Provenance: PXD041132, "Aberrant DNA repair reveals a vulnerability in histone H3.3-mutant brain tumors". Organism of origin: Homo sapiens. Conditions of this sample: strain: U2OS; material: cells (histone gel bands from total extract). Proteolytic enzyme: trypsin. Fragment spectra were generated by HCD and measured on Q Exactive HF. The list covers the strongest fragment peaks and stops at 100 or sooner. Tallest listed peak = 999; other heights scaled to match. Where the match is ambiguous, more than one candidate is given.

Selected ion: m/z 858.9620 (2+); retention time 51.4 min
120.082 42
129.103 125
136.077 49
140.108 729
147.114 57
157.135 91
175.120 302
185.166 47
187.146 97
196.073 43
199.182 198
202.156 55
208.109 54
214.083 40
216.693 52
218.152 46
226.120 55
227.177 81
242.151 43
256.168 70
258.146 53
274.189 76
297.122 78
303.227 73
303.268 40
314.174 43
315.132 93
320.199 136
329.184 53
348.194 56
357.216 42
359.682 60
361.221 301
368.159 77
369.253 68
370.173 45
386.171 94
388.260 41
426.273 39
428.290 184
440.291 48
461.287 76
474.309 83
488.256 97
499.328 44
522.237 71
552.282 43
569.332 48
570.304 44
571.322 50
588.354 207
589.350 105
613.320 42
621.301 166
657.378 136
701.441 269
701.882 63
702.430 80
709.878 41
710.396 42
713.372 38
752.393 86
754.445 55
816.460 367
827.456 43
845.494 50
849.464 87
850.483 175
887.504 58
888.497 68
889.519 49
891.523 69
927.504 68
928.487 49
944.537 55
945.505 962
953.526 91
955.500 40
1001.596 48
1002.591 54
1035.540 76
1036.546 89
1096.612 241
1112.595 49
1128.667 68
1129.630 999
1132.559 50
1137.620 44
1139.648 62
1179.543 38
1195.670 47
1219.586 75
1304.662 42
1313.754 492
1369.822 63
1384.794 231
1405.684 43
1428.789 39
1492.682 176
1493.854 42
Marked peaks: 175.120 (y1) | 274.189 (y2) | 361.221 (y3) | 474.309 (y4) | 588.354 (y5) | 701.441 (y6) | 816.460 (y7) | 945.505 (y8) | 1129.630 (y9) | 1313.754 (y10) | 657.378 (y10 2+) | 1384.794 (y11) | 571.322 (y5-NH3) | 927.504 (y8-H2O) | 928.487 (y8-NH3) | 1112.595 (y9-NH3) | 214.083 (b3-H2O) | 315.132 (b4-H2O) | 386.171 (b5-H2O) | 613.320 (b11-H2O 2+) | 713.372 (b13-H2O 2+) | 256.168 (int. AK[Propionyl]) | 314.174 (int. K[Propionyl]E) | 357.216 (int. TAK[Propionyl]) | 369.253 (int. K[Propionyl]K[Propionyl]) | 440.291 (int. AK[Propionyl]K[Propionyl]) | 569.332 (int. AK[Propionyl]K[Propionyl]E)
Interpretation: GSSTAK[Propionyl]K[Propionyl]EDINLSVR (90%)
Chemical formula: C72H125N21O27; Bond coverage: 11 of 14